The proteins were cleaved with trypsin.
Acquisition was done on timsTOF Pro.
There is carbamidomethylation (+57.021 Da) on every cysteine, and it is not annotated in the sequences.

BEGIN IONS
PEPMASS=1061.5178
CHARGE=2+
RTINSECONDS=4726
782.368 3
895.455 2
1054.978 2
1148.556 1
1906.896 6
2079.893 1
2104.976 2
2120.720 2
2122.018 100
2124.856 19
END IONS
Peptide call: SKPWVDNFPVYDDVLDGR
Chance of being right: 60%
Other candidates: none of these 40%
Precursor neutral mass: 2121.021 Da
Labelled peaks:
2122.018,precursor
1906.896,y16
782.368,b13^2
1148.556,y10